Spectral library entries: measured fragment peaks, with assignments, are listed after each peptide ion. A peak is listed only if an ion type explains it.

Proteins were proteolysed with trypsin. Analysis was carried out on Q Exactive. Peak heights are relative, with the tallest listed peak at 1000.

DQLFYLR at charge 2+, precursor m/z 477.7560
1. [84.0451,115] <imm(Q-NH3)>
2. [86.0970,612] <imm(L/I)>
3. [88.0399,548] <a1>
4. [112.0874,25] <imm(R-NH3)>
5. [120.0809,307] <imm(F)>
6. [136.0759,180] <imm(Y)>
7. [158.0927,80] <y1-NH3>
8. [175.1191,660] <y1>
9. [216.0980,102] <a2>
10. [226.0820,161] <b2-H2O>
11. [227.0660,319] <b2-NH3>
12. [233.1648,35] <int(LF-CO)>
13. [244.0928,1000] <b2>
14. [249.1600,37] <int(YL-CO)>
15. [261.1599,78] <int(LF)>
16. [271.1765,195] <y2-NH3>
17. [277.1530,33] <int(YL)>
18. [283.1452,32] <int(FY-CO)>
19. [288.2027,289] <y2>
20. [311.1385,68] <int(FY)>
21. [340.1501,40] <b3-NH3>
22. [357.1775,30] <b3>
23. [424.2242,40] <int(LFY)>
24. [434.2412,88] <y3-NH3>
25. [451.2660,385] <y3>
26. [598.3354,687] <y4>
27. [711.4155,229] <y5>
ID confidence: very strong

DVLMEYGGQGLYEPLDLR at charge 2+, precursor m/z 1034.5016
1. [158.0923,13] <y1-NH3>
2. [171.1134,16] <int(GL)>
3. [175.1190,256] <y1>
4. [183.1499,54] <int(PL-CO)>
5. [185.1647,21] <int(VL-CO)>
6. [187.1076,197] <a2>
7. [201.1241,31] <int(LD-CO)>
8. [211.1442,28] <int(PL)>
9. [213.1594,26] <int(VL)>
10. [215.1028,374] <b2>
11. [217.1373,94] <int(LM-CO)>
12. [229.1177,24] <int(LD)>
13. [233.0945,20] <int(ME-CO)>
14. [243.1096,23] <int(GGQ)>
15. [245.1316,112] <int(LM)>
16. [261.0905,130] <int(ME)>
17. [265.1186,14] <int(EY-CO)>
18. [271.1769,28] <y2-NH3>
19. [275.1012,15] <int(EY-H2O)>
20. [288.2029,1000] <y2>
21. [293.1131,24] <int(EY)>
22. [299.1733,22] <int(QGL)>
23. [310.1744,16] <b3-H2O>
24. [328.1866,468] <b3>
25. [342.2018,18] <int(LDL)>
26. [374.1736,81] <int(LME)>
27. [386.2048,18] <y3-NH3>
28. [403.2294,58] <y3>
29. [406.1727,21] <int(YGGQ)>
30. [459.2290,128] <b4>
31. [560.2740,52] <a5>
32. [588.2663,92] <b5>
33. [596.3403,69] <y5-NH3>
34. [613.3669,710] <y5>
35. [724.3999,25] <y6-H2O>
36. [742.4137,203] <y6>
37. [905.4742,272] <y7>
38. [1018.5614,59] <y8>
39. [1050.4652,53] <b10>
40. [1075.5785,314] <y9>
41. [1186.6138,27] <y10-NH3>
42. [1203.6356,70] <y10>
43. [1260.6592,180] <y11>
44. [1300.6466,29] <y12-NH3>
45. [1317.6818,411] <y12>
46. [1480.7371,303] <y13>
47. [1609.7867,160] <y14>
48. [1740.8375,67] <y15>
49. [1741.8320,84] <y15 iso1>
ID confidence: very strong

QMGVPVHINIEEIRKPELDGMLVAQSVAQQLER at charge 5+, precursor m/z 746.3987
1. [260.1065,85] <b2>
2. [287.1352,59] <y2-NH3>
3. [299.1713,28] <int(VAQ)>
4. [304.0966,36] <int(DGM)>
5. [304.1616,137] <y2>
6. [317.1280,73] <b3>
7. [334.1874,36] <int(PVH)>
8. [366.1870,83] <b7-H2O^2+>
9. [372.7038,30] <y6^2+>
10. [398.1840,101] <b4-H2O>
11. [399.1691,108] <b4-NH3>
12. [416.1932,37] <b4>
13. [417.2448,139] <y3>
14. [447.2679,32] <int(PVHI)>
15. [479.7495,34] <b9-H2O^2+>
16. [520.7770,84] <y9-H2O^2+>
17. [545.3031,203] <y4>
18. [594.3071,33] <b6-H2O>
19. [655.3485,67] <y5-H2O>
20. [656.3328,103] <y5-NH3>
21. [673.3629,436] <y5>
22. [726.3906,71] <y6-H2O>
23. [727.3714,66] <y6-NH3>
24. [728.3836,69] <y13-NH3^2+>
25. [744.3987,1000] <y6>
26. [765.4116,124] <y14^2+>
27. [800.4277,68] <b14-NH3^2+>
28. [843.4684,319] <y7>
29. [930.4969,598] <y8>
30. [1040.5487,89] <y9-H2O>
31. [1041.5339,125] <y9-NH3>
32. [1058.5551,186] <y9>
33. [1091.5721,74] <b19-NH3^2+>
34. [1112.5699,32] <y10-NH3>
35. [1129.5952,178] <y10>
36. [1291.6631,33] <b23-NH3^2+>
ID confidence: very strong